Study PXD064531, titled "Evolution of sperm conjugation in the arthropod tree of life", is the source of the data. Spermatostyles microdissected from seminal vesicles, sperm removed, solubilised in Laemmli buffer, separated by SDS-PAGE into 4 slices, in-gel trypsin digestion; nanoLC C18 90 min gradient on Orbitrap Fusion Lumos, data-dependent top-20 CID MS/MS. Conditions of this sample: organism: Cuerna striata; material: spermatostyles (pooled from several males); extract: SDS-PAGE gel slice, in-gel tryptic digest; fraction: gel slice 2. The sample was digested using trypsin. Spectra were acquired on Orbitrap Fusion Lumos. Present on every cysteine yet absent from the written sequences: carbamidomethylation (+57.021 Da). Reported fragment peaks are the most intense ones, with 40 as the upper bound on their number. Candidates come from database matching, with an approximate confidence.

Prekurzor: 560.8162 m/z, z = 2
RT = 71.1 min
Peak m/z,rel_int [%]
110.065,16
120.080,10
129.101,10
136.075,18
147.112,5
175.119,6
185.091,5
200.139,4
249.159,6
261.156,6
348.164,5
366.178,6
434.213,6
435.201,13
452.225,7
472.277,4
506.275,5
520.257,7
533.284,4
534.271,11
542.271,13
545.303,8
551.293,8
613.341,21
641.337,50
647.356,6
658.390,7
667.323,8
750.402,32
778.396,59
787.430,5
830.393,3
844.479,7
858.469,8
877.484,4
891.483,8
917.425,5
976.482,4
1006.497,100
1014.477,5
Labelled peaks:
y1 +K 147.112
y7 844.479
y1-H2O 129.101
a2 249.159
Y immonium 136.075
Putative peptide: YIEDVQLIK
Probability: 0.90
Modified residues: none; Calculated mass: 1119.6176 Da; Mass error: +0.2 ppm; Explained intensity: 9%; Cleavages seen: 2 of 8; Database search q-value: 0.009; Measured neutral mass: 1119.618 Da
Probable second peptide in the scan: QVSHVLPSYFCVNK/3 at m/z 559.95, with y2 261.156, b4 452.225, y4 520.257, b5 551.293, y5 667.323, y7 917.425, y8 1014.477